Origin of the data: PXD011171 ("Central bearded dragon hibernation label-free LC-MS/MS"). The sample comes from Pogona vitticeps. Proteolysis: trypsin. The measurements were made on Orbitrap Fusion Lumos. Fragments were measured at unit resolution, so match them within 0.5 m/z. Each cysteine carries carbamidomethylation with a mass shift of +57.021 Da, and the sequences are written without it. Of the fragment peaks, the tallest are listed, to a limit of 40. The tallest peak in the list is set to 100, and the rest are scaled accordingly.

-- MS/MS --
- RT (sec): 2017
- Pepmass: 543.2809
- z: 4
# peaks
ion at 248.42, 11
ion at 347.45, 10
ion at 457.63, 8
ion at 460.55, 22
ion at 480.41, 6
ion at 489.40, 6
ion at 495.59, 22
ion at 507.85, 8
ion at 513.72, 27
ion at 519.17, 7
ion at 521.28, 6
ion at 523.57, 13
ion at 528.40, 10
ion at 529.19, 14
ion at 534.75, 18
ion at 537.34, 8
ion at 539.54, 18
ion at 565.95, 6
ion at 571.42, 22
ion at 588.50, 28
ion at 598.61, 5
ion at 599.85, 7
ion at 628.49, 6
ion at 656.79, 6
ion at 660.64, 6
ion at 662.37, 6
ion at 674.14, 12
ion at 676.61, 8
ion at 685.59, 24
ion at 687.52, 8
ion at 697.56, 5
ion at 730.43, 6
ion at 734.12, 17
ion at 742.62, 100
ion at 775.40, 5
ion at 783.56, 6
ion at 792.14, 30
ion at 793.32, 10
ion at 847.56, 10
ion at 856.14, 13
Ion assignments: 248.42 (y2+ +TK); 347.45 (y3+ +V); 460.55 (y4+ +I); 588.50 (y5+ +Q); 687.52 (y6+ +V); 565.95 (y12++); 662.37 (b6+); 775.40 (b7+ +I); 628.49 (b12++); 685.59 (b14++ +GG); 742.62 (b15++ +N); 495.59 (b15+++); 792.14 (b16++ +V); 856.14 (b17++ +Q); 513.72 (y11-H2O++); 676.61 (b14-H2O++); 571.42 (b17+++ or y5-NH3+)
Best match: CGSKDNIKHSAGGGNVQIVTK
P(correct): 99%
Mods: only the fixed ones; Elemental formula: C89H152N30O31S; Mass error: -0.7 ppm; Matched intensity: 62%; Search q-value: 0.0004; Protein match: Microtubule-associated protein (MAP2, A0A6J0SJ26); Position in protein: 1832-1852; Taxon: Pogona vitticeps